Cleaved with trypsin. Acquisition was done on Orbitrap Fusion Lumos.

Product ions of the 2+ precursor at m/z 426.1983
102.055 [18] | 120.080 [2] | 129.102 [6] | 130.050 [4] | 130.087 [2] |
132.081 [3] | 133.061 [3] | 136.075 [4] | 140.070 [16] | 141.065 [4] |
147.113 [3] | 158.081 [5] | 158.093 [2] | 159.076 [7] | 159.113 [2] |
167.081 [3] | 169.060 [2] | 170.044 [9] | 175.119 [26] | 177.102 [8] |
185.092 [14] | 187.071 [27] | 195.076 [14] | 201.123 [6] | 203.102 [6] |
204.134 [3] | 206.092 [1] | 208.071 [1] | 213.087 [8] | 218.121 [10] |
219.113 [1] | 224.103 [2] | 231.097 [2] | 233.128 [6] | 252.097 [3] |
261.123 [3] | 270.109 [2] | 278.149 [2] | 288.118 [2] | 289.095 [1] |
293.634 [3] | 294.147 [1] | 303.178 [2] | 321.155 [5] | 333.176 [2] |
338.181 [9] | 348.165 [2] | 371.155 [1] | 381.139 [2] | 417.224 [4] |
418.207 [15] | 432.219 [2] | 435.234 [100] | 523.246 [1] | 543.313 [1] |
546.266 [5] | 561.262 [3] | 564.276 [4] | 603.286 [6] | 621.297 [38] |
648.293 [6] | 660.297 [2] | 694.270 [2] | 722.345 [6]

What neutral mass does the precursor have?
The calculation (m/z − 1.00728) × 2 returns 850.382 Da.

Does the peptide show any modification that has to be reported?
Negative.

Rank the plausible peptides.
  ETGEPYR, 99%

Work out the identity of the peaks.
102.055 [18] a1 | 120.080 [2] none | 129.102 [6] none | 130.050 [4] none | 130.087 [2] none |
132.081 [3] none | 133.061 [3] none | 136.075 [4] immonium Y | 140.070 [16] none | 141.065 [4] internal-TG-H2O |
147.113 [3] none | 158.081 [5] none | 158.093 [2] y1-NH3 | 159.076 [7] internal-TG | 159.113 [2] none |
167.081 [3] none | 169.060 [2] internal-GE-H2O | 170.044 [9] none | 175.119 [26] y1 | 177.102 [8] none |
185.092 [14] none | 187.071 [27] internal-GE | 195.076 [14] none | 201.123 [6] none | 203.102 [6] a2 |
204.134 [3] none | 206.092 [1] none | 208.071 [1] none | 213.087 [8] b2-H2O | 218.121 [10] none |
219.113 [1] none | 224.103 [2] none | 231.097 [2] b2 | 233.128 [6] internal-PY-CO | 252.097 [3] none |
261.123 [3] internal-PY | 270.109 [2] b3-H2O | 278.149 [2] none | 288.118 [2] b3 | 289.095 [1] none |
293.634 [3] none | 294.147 [1] none | 303.178 [2] none | 321.155 [5] y2-NH3 | 333.176 [2] none |
338.181 [9] y2 | 348.165 [2] none | 371.155 [1] none | 381.139 [2] none | 417.224 [4] y3-H2O |
418.207 [15] y3-NH3 | 432.219 [2] none | 435.234 [100] y3 | 523.246 [1] none | 543.313 [1] none |
546.266 [5] y4-H2O | 561.262 [3] none | 564.276 [4] y4 | 603.286 [6] y5-H2O | 621.297 [38] y5 |
648.293 [6] none | 660.297 [2] none | 694.270 [2] none | 722.345 [6] y6